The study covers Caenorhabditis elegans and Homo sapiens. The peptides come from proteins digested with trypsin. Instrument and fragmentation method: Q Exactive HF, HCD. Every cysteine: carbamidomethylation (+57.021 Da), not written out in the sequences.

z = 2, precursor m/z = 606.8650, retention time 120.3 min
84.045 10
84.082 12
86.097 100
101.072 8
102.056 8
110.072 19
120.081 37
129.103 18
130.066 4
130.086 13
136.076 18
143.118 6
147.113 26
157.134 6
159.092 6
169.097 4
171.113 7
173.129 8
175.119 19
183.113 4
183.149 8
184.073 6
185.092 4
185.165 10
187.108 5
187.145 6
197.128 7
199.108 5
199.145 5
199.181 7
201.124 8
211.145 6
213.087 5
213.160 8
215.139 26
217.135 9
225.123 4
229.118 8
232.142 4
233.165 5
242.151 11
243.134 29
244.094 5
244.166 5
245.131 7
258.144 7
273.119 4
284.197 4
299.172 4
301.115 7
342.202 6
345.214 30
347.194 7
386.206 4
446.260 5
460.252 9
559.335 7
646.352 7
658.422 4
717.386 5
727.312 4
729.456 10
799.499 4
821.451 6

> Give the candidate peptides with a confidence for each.
  IELQAVLVAEK: secure, 99%

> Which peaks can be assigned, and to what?
84.045	immonium E-H2O
84.082	immonium K-NH3
86.097	immonium L/I
101.072	immonium Q
102.056	immonium E
129.103	y1-H2O
130.086	y1-NH3
147.113	y1
215.139	a2
225.123	b2-H2O
243.134	b2
258.144	y2-H2O
284.197	internal AVL
299.172	internal QAV
347.194	y3
446.260	y4
559.335	y5
658.422	y6
729.456	y7
Likely interfering peptide: SITAHPTLPLAASVGIDR, 3+, precursor 607.01. Ions: y1 175.119, b2 201.124, y4 460.252, y6 646.352, y7 717.386, b8 821.451